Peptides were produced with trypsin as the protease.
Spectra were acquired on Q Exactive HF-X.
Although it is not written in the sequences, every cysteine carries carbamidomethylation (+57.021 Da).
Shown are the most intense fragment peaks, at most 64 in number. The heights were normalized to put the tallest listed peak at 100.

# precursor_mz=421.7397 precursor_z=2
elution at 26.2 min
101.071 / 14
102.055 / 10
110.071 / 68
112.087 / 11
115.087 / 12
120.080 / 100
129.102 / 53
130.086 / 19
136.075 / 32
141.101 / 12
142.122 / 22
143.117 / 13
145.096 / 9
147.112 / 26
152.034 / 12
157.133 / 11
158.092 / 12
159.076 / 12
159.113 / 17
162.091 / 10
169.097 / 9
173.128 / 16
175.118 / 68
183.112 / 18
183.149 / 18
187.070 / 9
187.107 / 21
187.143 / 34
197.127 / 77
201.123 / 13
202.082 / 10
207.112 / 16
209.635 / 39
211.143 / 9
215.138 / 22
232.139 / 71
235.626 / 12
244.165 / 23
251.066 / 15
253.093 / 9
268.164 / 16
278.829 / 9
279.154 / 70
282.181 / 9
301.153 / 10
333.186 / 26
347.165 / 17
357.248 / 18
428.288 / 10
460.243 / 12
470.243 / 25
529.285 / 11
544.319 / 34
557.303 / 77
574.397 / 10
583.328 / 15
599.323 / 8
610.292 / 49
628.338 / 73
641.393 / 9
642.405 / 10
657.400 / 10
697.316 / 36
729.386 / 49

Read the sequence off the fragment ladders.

A precursor at m/z 421.7397 with charge 2+ means a neutral mass of 841.465 Da.

Reading from the C-terminal end, the y series starts at water plus a proton (19.018):
y1 175.118: +156.100 = R
y2 232.139: +57.021 = G
y3 347.165: +115.026 = D
y5 557.303: +210.138 = perhaps L/I + P (order unknown)
y6 628.338: +71.035 = A
y7 729.386: +101.048 = T
End of the y ladder to MH+: 113.09 = L/I

Combined: LTA[210.138]DGR. These steps give only the mass of each gap. Any L could be I.

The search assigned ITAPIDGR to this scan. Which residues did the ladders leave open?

210.138 = PI (calculated 210.137)
Peptide mass: 841.466 Da (calculated).

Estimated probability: 99%
Interpreted peaks: 112.087 = imm. R-NH3 | 158.092 = y1-NH3 | 175.118 = y1 | 187.143 = a2 | 197.127 = b2-H2O | 215.138 = b2 | 232.139 = y2 | 268.164 = b3-H2O | 279.154 = y5++ | 282.181 = internal-API | 347.165 = y3 | 557.303 = y5 | 628.338 = y6 | 729.386 = y7